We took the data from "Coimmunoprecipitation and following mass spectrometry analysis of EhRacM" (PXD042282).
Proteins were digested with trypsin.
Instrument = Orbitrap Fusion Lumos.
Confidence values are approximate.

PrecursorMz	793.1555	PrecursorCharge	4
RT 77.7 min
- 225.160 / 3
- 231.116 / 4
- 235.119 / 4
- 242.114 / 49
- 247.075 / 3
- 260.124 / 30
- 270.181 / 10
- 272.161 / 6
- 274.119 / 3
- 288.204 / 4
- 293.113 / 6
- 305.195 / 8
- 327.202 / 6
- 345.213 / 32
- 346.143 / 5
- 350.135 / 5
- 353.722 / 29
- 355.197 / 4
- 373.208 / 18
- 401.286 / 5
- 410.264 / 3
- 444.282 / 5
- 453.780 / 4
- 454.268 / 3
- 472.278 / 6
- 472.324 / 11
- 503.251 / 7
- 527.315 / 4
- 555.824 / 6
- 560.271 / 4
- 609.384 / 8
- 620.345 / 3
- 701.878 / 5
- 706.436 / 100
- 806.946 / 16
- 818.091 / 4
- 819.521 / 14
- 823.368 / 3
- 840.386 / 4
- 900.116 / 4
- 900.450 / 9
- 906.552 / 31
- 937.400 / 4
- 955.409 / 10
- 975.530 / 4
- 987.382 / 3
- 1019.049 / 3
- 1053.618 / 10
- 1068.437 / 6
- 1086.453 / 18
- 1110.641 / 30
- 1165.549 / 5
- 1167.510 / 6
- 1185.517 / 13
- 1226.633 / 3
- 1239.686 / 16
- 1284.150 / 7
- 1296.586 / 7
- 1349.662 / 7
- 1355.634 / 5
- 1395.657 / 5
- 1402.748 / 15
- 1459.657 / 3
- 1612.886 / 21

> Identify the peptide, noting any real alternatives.
TTGIVMDSGDGVSHTVPIYEGFSLPHAILR (99%)

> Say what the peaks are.
ion	m/z
y_6	706.436
b_3-H2O	242.114
a_4	345.213
y_8	906.552
b_3	260.124
y_10	1110.641
y_6(2+)	353.722
y_14	1612.886
b_4	373.208
y_11	1239.686
y_14(2+)	806.946
y_12	1402.748
y_7	819.521
y_4	472.324
y_9	1053.618
int GIV	270.181
y_5	609.384
y_5(2+)	305.195
y_24(2+)	1284.150
int PIYE	503.251
y_10(2+)	555.824
int TGI	272.161
int YE	293.113
b_5	472.278
int YEG	350.135
y_12(2+)	701.878
a_5	444.282
int VMD	346.143
y_3	401.286
y_2	288.204
int PIYEG	560.271
int VM	231.116
y_17(2+)	975.530
b_4-H2O	355.197
y_9(2+)	527.315
int PH	235.119
y_8(2+)	453.780
y_23(3+)	818.091
int MD	247.075
y_23(2+)	1226.633
y_7(2+)	410.264
y_18(2+)	1019.049
y_11(2+)	620.345
b_5-H2O	454.268

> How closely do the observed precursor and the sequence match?
A theoretical m/z of 793.1551 puts the error at +0.5 ppm.

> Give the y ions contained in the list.
y2, y3, y4, y5, y6, y7, y8, y9, y10, y11, y12, y14, y17, y18, y23 and y24.

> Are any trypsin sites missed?
No missed sites.

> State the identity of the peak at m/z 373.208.
m/z 373.208 represents b_4, namely the first 4 residues (TTGI), charge 1+.